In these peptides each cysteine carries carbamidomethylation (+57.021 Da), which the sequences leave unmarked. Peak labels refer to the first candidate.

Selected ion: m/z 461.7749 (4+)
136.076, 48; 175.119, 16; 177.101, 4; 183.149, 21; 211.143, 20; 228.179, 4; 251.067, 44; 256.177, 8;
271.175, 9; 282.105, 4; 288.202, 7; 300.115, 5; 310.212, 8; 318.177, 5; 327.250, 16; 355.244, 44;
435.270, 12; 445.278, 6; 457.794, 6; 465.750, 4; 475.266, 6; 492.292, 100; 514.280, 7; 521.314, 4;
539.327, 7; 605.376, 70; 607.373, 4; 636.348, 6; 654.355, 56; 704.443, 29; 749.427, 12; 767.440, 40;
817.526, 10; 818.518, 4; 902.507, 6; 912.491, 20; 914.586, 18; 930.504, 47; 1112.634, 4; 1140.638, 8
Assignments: 175.12: y1+, 288.20: y2+, 435.27: y3+, 492.29: y4+, 605.38: y5+, 704.44: y6+, 817.53: y7+, 914.59: y8+, 457.79: y8++, 256.18: b2+, 355.24: b3+, 539.33: b5+, 654.36: b6+, 767.44: b7+, 930.50: b8+, 465.75: b8++, 514.28: b9++, 1140.64: b10+, 271.18: y2-NH3+, 475.27: y4-NH3+, 521.31: b5-H2O+, 636.35: b6-H2O+, 749.43: b7-H2O+, 912.49: b8-H2O+, 228.18: a2+, 327.25: a3+, 902.51: a8+, 183.15: int(PL-CO), 211.14: int(PL), 310.21: int(PLV), 136.08: imm(Y)
Matches:
1. RVVPSDLYPLVLGFLR | 99%
Mods: none | Formula: C88H142N22O21 | Calculated monoisotopic mass: 1843.0720 Da | Bond coverage: 13 of 15 | Protein: Nucleolar and coiled-body phosphoprotein 1 (NOLC1, Q14978) | Precursor neutral mass: 1843.070 Da | Order not shown by the fragments: R1-V2, P4-S5

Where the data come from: Source organism: Homo sapiens. Sample details: method: label-free. The digest was prepared with trypsin. The method of fragmentation was HCD.